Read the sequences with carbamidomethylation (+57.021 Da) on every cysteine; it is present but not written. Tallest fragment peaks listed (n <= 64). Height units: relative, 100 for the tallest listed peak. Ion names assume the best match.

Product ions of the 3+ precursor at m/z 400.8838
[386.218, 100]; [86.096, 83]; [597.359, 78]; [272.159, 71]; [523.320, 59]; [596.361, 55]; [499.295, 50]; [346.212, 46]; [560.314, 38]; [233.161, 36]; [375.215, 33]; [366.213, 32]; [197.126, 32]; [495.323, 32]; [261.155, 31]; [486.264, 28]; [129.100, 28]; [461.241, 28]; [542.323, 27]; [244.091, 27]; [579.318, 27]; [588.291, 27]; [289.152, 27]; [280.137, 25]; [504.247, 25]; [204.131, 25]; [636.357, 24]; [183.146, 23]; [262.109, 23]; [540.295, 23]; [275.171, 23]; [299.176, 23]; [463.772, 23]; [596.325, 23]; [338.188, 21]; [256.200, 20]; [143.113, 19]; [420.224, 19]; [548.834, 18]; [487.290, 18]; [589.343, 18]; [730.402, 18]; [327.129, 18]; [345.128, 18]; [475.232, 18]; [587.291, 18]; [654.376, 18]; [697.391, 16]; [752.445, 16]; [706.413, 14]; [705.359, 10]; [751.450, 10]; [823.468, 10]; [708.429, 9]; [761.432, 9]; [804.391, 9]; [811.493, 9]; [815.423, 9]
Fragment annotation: y3+ = 386.218 | immonium L/I = 86.096 | y5+ = 596.361 | y4+ = 499.295 | a2+ = 233.161 | b2+ = 261.155 | y5-NH3+ = 579.318 | b4+ = 504.247 | b5-H2O+ = 587.291 | y6+ = 697.391 | b7+ = 815.423
Sequences that fit: {"IFNETPINPR": 0.90}
Mods: none; Formula: C54H85N15O16; Precursor error: -0.3 ppm; Bonds covered: 5 of 9; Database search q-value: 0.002; Order not shown by the fragments: I1-F2, N3-E4, N8-R10

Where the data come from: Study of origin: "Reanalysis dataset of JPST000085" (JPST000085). Taxonomy: Homo sapiens. Recorded for this sample: strain: 585A1 induced pluripotent stem cell line; material: cells. Digestion was done with trypsin. Data were collected on TripleTOF 5600.